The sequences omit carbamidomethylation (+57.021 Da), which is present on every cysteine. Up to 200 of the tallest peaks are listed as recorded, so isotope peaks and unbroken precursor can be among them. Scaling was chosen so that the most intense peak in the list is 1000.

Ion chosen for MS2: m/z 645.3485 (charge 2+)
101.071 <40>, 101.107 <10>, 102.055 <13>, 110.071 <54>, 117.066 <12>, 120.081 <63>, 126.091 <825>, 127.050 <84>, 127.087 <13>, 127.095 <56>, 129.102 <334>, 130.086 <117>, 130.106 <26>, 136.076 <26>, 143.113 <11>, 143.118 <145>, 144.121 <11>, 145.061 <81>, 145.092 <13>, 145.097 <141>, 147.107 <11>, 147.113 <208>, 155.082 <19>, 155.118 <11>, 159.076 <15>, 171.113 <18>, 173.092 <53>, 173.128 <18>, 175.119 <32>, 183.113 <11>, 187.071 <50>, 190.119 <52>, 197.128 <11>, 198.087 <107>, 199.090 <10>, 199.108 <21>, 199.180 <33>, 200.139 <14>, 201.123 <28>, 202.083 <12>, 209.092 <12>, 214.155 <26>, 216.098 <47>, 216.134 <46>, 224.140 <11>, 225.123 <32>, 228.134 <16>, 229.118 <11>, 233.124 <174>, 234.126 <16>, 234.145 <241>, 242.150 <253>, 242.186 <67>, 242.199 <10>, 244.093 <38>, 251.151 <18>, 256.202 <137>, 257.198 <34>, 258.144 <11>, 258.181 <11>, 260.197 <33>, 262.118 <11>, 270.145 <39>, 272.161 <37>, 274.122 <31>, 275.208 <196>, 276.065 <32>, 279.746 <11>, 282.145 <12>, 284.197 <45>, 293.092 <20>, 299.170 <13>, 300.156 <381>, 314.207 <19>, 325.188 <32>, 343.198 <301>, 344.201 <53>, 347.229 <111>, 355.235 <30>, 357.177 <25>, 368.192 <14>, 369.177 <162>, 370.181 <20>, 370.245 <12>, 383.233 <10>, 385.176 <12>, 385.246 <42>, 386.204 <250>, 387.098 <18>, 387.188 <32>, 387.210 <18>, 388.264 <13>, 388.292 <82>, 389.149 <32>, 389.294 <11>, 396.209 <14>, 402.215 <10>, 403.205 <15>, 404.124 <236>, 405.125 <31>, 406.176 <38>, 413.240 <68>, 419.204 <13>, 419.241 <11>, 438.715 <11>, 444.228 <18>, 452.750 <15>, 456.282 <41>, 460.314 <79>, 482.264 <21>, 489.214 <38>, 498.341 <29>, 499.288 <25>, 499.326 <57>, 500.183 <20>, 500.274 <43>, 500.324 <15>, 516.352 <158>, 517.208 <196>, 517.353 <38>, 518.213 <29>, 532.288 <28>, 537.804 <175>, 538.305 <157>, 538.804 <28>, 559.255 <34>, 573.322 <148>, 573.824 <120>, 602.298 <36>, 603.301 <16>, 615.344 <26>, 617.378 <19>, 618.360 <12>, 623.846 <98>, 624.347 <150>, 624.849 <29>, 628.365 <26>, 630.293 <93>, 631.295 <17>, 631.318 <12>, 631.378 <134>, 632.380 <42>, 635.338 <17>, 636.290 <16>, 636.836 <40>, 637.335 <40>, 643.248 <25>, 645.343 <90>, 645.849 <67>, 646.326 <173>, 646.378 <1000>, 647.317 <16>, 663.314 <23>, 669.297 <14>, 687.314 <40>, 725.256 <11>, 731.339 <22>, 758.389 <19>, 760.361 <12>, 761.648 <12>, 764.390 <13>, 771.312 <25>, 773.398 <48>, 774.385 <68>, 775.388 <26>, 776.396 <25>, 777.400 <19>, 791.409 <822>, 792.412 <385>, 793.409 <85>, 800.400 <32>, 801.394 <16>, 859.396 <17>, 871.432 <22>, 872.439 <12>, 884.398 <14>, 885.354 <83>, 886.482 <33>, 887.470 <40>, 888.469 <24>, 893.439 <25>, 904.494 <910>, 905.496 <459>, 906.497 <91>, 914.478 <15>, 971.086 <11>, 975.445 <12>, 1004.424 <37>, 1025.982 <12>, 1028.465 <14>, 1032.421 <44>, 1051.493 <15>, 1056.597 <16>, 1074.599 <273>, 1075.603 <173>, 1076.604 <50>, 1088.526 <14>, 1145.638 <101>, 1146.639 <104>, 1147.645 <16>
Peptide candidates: not identified
Neutral mass: 1288.682 Da

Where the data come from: Species: Borreliella burgdorferi. Recorded for this sample: run type: fraction series; strain: B31-5A4; extract: total proteome, high pH reversed-phase fractionation; fraction: fraction 1.